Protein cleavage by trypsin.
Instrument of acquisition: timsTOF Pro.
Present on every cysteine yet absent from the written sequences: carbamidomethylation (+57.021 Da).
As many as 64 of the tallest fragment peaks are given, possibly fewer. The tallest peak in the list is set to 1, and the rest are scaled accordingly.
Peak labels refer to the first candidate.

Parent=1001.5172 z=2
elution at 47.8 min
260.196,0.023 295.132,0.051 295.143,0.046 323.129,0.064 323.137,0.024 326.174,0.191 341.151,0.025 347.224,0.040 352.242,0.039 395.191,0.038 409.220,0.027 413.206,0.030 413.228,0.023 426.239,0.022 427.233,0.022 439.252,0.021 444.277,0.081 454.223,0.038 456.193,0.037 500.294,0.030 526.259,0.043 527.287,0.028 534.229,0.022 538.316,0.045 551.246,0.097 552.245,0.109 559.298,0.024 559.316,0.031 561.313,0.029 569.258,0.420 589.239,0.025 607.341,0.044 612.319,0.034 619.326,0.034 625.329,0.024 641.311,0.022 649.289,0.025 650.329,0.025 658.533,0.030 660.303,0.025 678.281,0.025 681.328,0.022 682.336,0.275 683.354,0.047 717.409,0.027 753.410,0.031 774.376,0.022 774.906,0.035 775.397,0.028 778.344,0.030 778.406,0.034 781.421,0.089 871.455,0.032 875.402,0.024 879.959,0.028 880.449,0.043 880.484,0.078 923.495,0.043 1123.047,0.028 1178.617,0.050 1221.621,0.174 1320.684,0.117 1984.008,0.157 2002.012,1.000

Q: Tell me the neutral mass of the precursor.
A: The m/z less the proton mass (1.00728), all multiplied by 2, is 2001.020 Da.

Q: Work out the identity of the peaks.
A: 260.196 is y2 +LK; 347.224 is y3 +S; 444.277 is y4 +P; 559.316 is y5 +D; 1221.621 is y11; 1320.684 is y12 +V; 774.906 is y14²⁺ +DI; 879.959 is y16²⁺ +PI; 923.495 is y17²⁺ +S; 341.151 is b3 +(+27.99)-QSP; 454.223 is b4 +I; 569.258 is b5 +D; 682.336 is b6 +I; 781.421 is b7 +V; 1178.617 is b11; 871.455 is y16-NH3²⁺; 323.137 is b3-H2O; 551.246 is b5-H2O; 753.410 is a7; 2002.012 is precursor; 413.206 is internal-SPID; 439.252 is internal-PIDI; 526.259 is internal-PTQAQ

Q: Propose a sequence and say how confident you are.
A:
- (+27.99)-QSPIDIVPTQAQHDPSLK (confidence 0.90)

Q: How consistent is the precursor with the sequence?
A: The m/z should be 1001.5156 in theory, so the error is +1.6 ppm.

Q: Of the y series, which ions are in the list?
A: y2, y3, y4, y5, y11, y12, y14, y16 and y17.